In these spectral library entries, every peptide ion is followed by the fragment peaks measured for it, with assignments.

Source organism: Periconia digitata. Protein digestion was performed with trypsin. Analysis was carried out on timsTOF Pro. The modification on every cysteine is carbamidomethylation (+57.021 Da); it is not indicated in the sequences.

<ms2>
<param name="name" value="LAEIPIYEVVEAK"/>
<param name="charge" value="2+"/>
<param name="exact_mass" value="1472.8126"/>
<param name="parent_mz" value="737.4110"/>
<peak_mz>286.175 314.167 399.253 441.265 446.256 528.201 544.277 545.323 574.322 602.313 645.852 702.386 715.397 720.876 771.436 800.418 802.404 811.441 830.429 832.431 837.425 838.441 853.451 861.443 871.493 901.432 951.519 953.525 954.450 982.464 1047.216 1047.565 1085.594 1127.646 1159.523 1160.658 1228.692 1284.565 1289.689 1360.724</peak_mz>
<int>3 13 5 2 1 1 2 5 1 5 1 4 2 1 2 1 3 1 4 1 3 8 2 2 3 1 3 2 1 1 2 100 1 2 2 12 1 1 3 2</int>
<label>"a3" "b3" "" "" "y4" "" "" "y5" "" "internal PIYEV" "" "" "" "" "" "" "" "" "" "" "y7" "" "" "" "" "" "" "" "" "" "" "y9" "" "b10" "" "y10" "" "" "y11" "y12"</label>
</ms2>
Assignment confidence: confident

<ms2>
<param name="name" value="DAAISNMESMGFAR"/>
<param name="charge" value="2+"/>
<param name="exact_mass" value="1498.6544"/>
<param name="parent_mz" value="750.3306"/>
<peak_mz>258.104 343.194 371.189 393.222 450.241 458.219 537.225 554.252 573.239 581.278 668.313 670.316 686.279 703.303 733.823 741.330 743.336 797.355 815.323 820.351 832.338 919.404 928.394 1042.437 1044.441 1107.442 1111.456 1112.448 1129.472 1131.473 1242.552 1248.570 1295.583 1297.584 1313.582 1319.604 1456.667 1464.634 1482.632 1500.676</peak_mz>
<int>13 4 8 3 6 8 3 6 3 6 21 3 5 11 4 2 6 43 2 3 5 6 23 30 3 2 3 7 100 4 36 3 4 5 11 3 3 5 16 21</int>
<label>"b3" "a4" "b4" "y3" "y4" "b5" "" "b6-H2O" "" "y5" "y6" "" "b7-NH3" "b7" "" "precursor-H2O^2" "" "y7" "b8-NH3" "" "b8" "" "y8" "y9" "" "b11" "y10-H2O" "y10-NH3" "y10" "" "y11" "" "y12-H2O" "" "y12" "" "" "" "" ""</label>
</ms2>
Assignment confidence: confident